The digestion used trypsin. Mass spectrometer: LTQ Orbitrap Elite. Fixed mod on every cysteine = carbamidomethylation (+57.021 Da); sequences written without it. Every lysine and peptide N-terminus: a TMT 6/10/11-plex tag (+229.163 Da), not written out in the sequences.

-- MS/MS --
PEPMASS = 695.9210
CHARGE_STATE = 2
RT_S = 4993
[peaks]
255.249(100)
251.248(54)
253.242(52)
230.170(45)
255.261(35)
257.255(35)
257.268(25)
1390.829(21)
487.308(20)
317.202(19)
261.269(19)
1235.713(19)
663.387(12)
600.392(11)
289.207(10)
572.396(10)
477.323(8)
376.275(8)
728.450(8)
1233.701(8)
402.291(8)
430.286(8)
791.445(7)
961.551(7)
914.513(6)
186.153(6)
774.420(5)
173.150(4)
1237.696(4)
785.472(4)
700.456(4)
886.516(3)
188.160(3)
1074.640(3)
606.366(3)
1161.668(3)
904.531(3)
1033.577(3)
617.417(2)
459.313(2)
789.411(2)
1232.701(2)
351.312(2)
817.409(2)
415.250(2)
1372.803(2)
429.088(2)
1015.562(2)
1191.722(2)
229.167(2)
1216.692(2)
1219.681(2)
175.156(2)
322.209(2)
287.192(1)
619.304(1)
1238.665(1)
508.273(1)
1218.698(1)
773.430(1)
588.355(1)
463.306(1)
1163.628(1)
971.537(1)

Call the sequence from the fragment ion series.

Charge 2+ and m/z 695.9210 put the neutral mass of the precursor at 1389.827 Da.

y ions read from the C-terminal end; the starting point is water plus a proton (19.018):
y1 376.275: +357.257 = K(+229.16)
y2 477.323: +101.048 = T
y3 606.366: +129.043 = E
y4 663.387: +57.021 = G
y5 791.445: +128.058 = Q
y6 904.531: +113.086 = L/I
y7 961.551: +57.020 = G
y8 1074.640: +113.089 = L/I
The whole peptide (MH+) lies 316.19 above the last y ion, matching S with the terminal +229.16

b series from the N-terminal end, starting value H+ (1.007):
b1 317.202: +316.195 = S with the terminal +229.16
b2 430.286: +113.084 = L/I
b3 487.308: +57.022 = G
b4 600.392: +113.084 = L/I
b5 728.450: +128.058 = Q
b6 785.472: +57.022 = G
b7 914.513: +129.041 = E
b8 1015.562: +101.049 = T
MH+ less water exceeds the last b ion by 357.26, corresponding to K(+229.16)

Peptide matched to the spectrum: SLGLQGETK, computed mass 1389.823 Da. The steps do not tell L from I, so the letters chosen there are not shown by the ladders.

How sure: very strong
Marked peaks:
230.17 → whole tag
1390.83 → parent
487.31 → b3
317.20 → b1
663.39 → y4
600.39 → b4
289.21 → a1
572.40 → a4
477.32 → y2
376.28 → y1
728.45 → b5
402.29 → a2
430.29 → b2
791.45 → y5
961.55 → y7
914.51 → b7
774.42 → y5-NH3
785.47 → b6
700.46 → a5
886.52 → y6-H2O
1074.64 → y8
606.37 → y3
904.53 → y6
459.31 → a3
1015.56 → b8
773.43 → y5-H2O
588.36 → y3-H2O